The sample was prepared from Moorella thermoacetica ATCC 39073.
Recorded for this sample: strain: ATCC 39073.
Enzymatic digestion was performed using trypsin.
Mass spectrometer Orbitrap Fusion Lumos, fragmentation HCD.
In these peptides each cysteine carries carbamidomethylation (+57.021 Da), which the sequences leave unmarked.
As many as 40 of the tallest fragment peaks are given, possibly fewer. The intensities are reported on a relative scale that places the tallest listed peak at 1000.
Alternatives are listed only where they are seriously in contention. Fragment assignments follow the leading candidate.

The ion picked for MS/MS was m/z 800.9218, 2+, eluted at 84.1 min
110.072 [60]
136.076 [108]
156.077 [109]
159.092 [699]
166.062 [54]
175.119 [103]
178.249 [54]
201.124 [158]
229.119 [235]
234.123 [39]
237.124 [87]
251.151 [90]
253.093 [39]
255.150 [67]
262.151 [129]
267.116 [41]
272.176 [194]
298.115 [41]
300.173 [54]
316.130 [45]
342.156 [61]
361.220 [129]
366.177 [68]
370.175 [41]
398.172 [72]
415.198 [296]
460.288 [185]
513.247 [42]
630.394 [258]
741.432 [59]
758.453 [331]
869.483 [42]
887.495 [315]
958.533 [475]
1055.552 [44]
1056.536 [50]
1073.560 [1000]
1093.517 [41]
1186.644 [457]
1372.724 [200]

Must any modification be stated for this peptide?
The answer is no.

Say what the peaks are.
175.119 y1, 262.151 y2, 361.220 y3, 460.288 y4, 630.394 y6, 758.453 y7, 887.495 y8, 958.533 y9, 1073.560 y10, 1186.644 y11, 1372.724 y12, 229.119 b2, 415.198 b3, 741.432 y7-17, 869.483 y8-18, 1055.552 y10-18, 1056.536 y10-17, 201.124 a2, 272.176 WL-28 internal, 300.173 WL internal, 316.130 EW internal, 159.092 immonium W

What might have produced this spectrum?
VEWLDAEQGIVVSR, probability 99%

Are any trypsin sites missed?
There are none.

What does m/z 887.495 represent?
That's y8 at m/z 887.495, in other words the last 8 residues (EQGIVVSR), charge 1+.

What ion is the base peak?
At m/z 1073.560: y10, corresponding to the last 10 residues (DAEQGIVVSR), charge 1+.

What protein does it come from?
N-acetylmuramoyl-L-alanine amidase (Moth_0517, Q2RL42), residues 76 to 89; number of other genes with the same peptide: 2.